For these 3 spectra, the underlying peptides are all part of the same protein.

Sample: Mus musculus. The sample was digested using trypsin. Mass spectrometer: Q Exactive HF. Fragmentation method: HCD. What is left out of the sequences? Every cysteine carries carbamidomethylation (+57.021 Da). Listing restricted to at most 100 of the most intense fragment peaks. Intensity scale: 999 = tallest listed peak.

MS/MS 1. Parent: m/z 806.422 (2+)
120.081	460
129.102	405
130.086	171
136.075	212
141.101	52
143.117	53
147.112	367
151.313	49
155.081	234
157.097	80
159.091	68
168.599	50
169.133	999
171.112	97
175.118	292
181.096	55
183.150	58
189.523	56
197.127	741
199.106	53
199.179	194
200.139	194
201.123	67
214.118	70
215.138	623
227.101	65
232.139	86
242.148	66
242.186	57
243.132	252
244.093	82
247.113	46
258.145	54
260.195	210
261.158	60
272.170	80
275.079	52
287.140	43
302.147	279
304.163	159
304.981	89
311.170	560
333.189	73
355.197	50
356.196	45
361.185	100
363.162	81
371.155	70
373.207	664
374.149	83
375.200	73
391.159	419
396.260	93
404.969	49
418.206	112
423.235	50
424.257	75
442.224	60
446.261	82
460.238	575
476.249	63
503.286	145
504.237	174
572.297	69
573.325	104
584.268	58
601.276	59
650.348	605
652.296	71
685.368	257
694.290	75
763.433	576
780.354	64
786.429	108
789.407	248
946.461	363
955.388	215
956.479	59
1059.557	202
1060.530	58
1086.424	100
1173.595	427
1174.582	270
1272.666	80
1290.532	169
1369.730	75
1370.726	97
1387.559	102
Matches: {"ELPVNICNVISPEK": "99%"}
Fragment ions: 129.102 (y(1)-H2O) | 130.086 (y(1)-NH3) | 147.112 (y(1)) | 215.138 (a(2)) | 243.132 (b(2)) | 258.145 (y(2)-H2O) | 311.170 (int. PVN) | 355.197 (y(3)-H2O) | 373.207 (y(3)) | 374.149 (int. CNV) | 424.257 (int. LPVN) | 442.224 (y(4)-H2O) | 460.238 (y(4)) | 573.325 (y(5)) | 685.368 (y(12)++) | 786.429 (y(7)) | 946.461 (y(8)) | 1059.557 (y(9)) | 1173.595 (y(10)) | 1272.666 (y(11)) | 1369.730 (y(12)) | 1370.726 (y(12) isotope)

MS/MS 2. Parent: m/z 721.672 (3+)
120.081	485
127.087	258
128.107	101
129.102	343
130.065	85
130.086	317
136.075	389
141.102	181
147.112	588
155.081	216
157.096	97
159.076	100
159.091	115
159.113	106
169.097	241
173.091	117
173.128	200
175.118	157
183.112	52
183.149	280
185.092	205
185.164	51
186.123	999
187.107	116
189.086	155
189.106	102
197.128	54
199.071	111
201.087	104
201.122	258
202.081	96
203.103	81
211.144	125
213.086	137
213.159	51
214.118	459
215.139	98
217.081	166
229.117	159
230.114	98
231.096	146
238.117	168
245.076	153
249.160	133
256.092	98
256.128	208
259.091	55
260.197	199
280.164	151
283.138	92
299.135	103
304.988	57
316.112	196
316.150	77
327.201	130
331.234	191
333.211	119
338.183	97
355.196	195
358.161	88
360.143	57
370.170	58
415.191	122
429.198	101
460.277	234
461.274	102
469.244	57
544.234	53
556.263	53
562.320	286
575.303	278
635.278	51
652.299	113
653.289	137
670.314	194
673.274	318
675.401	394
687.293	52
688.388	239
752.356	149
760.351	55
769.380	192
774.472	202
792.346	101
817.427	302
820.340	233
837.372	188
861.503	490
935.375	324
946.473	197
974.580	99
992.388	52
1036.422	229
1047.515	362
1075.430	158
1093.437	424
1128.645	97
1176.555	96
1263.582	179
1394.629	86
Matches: {"NVSNPSAVMSETEEIDEALK": "99%"}
Fragment ions: 129.102 (y(1)-H2O) | 130.086 (y(1)-NH3) | 147.112 (y(1)) | 186.123 (a(2)) | 214.118 (b(2)) | 238.117 (int. PSA-H2O) | 256.128 (int. PSA) | 260.197 (y(2)) | 283.138 (b(3)-H2O) | 299.135 (int. SNP) | 316.112 (int. DEA) | 331.234 (y(3)) | 355.196 (int. PSAV) | 358.161 (int. EID) | 370.170 (int. NPSA) | 415.191 (b(4)) | 429.198 (int. IDEA) | 460.277 (y(4)) | 575.303 (y(5)) | 652.299 (b(7)-H2O) | 653.289 (b(7)-NH3) | 670.314 (b(7)) | 688.388 (y(6)) | 752.356 (b(8)-NH3) | 769.380 (b(8)) | 817.427 (y(7)) | 946.473 (y(8)) | 1047.515 (y(9)) | 1176.555 (y(10)) | 1263.582 (y(11)) | 1394.629 (y(12))

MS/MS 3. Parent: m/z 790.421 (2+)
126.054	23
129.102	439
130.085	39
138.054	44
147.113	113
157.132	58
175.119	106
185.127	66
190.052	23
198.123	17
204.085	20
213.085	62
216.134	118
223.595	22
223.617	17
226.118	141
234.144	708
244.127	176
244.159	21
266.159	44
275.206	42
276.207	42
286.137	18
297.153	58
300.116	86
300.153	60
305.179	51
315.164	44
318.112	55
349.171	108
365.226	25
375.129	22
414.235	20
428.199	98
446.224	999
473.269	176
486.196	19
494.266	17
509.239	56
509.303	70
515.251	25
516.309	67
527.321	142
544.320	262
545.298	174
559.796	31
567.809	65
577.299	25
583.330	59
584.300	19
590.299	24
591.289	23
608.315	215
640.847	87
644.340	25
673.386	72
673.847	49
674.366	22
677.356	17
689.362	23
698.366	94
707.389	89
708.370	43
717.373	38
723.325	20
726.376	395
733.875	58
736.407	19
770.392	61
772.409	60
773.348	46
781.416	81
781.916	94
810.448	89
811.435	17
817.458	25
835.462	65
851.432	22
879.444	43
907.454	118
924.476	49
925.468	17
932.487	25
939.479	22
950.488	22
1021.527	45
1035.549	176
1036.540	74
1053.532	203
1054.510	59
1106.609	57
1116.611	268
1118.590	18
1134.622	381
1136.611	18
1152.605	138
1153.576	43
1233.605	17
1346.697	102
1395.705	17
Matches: {"IADKVNEHKVPDSK": "99%"}
Fragment ions: 129.102 (y(1)-H2O) | 130.085 (y(1)-NH3) | 147.113 (y(1)) | 157.132 (a(2)) | 185.127 (b(2)) | 213.085 (int. PD) | 216.134 (y(2)-H2O) | 234.144 (y(2)) | 244.127 (int. DK) | 266.159 (int. HK) | 300.116 (int. PDS) | 300.153 (b(3)) | 315.164 (int. ADK) | 349.171 (y(3)) | 365.226 (int. HKV) | 414.235 (int. ADKV) | 446.224 (y(4)) | 509.303 (b(5)-H2O) | 527.321 (b(5)) | 545.298 (y(5)) | 567.809 (b(10)++) | 640.847 (y(11)++) | 673.386 (y(6)) | 673.847 (b(12)++) | 689.362 (y(12)-H2O++) | 698.366 (y(12)++) | 708.370 (b(13)-H2O++) | 717.373 (b(13)++) | 733.875 (y(13)++) | 770.392 (b(7)) | 781.416 (precursor-H2O++) | 781.916 (precursor-NH3++) | 810.448 (y(7)) | 907.454 (b(8)) | 939.479 (y(8)) | 1035.549 (b(9)) | 1053.532 (y(9)) | 1116.611 (b(10)-H2O) | 1134.622 (b(10)) | 1152.605 (y(10)) | 1346.697 (b(12)) | 1395.705 (y(12))

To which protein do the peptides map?
RING finger protein 17 (Rnf17, Q99MV7).